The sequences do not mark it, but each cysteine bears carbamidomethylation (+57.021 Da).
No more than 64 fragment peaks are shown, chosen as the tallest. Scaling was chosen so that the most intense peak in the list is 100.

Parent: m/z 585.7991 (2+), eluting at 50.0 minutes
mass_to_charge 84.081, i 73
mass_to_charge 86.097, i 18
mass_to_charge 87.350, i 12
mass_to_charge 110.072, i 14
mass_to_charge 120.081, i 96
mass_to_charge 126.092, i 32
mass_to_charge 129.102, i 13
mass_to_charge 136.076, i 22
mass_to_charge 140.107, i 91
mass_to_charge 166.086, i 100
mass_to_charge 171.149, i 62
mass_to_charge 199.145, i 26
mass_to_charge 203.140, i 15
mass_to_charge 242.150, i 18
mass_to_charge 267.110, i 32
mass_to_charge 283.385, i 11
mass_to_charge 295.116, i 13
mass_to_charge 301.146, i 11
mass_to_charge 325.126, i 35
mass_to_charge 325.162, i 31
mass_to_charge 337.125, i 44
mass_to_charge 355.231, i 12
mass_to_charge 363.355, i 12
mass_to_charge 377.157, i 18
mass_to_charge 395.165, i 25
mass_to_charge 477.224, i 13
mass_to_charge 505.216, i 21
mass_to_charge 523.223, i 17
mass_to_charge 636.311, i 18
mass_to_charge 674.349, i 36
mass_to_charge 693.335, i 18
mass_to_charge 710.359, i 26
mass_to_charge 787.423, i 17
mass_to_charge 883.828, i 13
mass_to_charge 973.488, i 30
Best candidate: EHQQLGK(prop)GAF (confidence 90%)
Formula: C52H79N15O16
Monoisotopic mass: 1169.5829 Da
Error: +0.6 ppm
Cleavages seen: 6 of 9
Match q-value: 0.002
Fragment matches: 86.097: imm L/I; 110.072: imm H; 120.081: imm F; 166.086: y1; 267.110: b2; 377.157: b3-H2O; 395.165: b3; 505.216: b4-H2O; 523.223: b4; 636.311: b5; 693.335: b6

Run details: Source organism: Mus musculus. The digest was prepared with trypsin. These spectra were measured on Q Exactive HF.